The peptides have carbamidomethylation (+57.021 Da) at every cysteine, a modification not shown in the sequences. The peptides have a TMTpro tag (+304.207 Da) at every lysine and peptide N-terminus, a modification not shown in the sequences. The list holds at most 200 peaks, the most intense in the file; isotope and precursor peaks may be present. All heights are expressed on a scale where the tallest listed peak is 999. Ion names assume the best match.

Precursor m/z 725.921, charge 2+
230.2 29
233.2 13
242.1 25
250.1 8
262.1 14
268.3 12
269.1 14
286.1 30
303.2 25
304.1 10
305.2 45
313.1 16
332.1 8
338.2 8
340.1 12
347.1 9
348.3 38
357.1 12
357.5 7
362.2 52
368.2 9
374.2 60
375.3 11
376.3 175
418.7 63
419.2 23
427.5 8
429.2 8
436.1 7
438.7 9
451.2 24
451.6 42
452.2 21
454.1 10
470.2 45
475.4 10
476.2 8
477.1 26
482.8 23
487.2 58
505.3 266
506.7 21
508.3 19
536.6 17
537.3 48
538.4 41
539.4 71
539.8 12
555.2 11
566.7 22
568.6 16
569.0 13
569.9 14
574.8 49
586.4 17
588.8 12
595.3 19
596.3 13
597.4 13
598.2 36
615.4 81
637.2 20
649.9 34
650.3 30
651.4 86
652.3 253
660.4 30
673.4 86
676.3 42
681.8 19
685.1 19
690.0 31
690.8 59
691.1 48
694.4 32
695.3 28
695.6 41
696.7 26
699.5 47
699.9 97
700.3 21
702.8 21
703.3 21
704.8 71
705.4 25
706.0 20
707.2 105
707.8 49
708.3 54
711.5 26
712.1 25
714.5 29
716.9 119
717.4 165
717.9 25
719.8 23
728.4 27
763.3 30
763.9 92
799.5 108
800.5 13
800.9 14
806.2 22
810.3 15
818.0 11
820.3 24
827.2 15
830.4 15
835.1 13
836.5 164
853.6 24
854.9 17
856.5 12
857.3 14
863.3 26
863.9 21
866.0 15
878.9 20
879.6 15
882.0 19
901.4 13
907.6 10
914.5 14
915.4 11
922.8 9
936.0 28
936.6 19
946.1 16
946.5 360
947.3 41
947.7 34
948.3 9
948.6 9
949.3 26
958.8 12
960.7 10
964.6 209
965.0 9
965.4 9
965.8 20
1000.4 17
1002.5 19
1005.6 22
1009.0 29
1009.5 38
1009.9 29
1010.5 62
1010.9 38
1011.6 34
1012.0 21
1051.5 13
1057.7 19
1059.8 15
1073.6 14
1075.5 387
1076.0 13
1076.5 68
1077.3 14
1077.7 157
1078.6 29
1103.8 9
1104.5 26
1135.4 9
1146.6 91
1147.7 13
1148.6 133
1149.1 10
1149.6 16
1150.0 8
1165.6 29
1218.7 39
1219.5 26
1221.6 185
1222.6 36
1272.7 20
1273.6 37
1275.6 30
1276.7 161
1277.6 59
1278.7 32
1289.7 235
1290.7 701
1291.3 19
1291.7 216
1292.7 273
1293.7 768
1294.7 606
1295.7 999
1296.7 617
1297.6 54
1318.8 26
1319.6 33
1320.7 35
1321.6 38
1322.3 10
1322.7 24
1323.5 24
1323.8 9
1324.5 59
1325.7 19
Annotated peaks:
303.2	y2 +QR
374.2	y3 +A
615.4	y5 +QL
728.4	y6 +L
799.5	y7 +A
946.5	y8 +F
1075.5	y9 +E
376.3	b1 +A
505.3	b2 +E
652.3	b3 +F
836.5	b5 +AL
964.6	b6 +Q
1077.7	b7 +L
1148.6	b8 +A
1276.7	b9 +Q
705.4	b4-H2O
348.3	a1
716.9	prec-H2O++
375.3	y3 isotope
800.5	y7 isotope
1078.6	b7 isotope
1277.6	b9 isotope
Candidate: AEFALQLAQR
How sure: 0.99
Matched intensity: 24% | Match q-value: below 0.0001 | Protein match: Cobalt-precorrin-2 C20-methyltransferase / Cobalt-precorrin-3b C17-methyltransferase (KY5_6084, A0A291QHM2) | Position in protein: 339-348 | Protein's organism: Streptomyces formicae | Residues whose order the peaks leave open: none

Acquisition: The origin of the sample is Streptomyces formicae. Experimental condition: material: whole-cell biomass; medium: SFM agar; time: 5 days growth. The proteins underwent trypsin digestion. Recorded with CID fragmentation (instrument: Orbitrap Eclipse). Expect fragment mass errors of up to 0.5 m/z.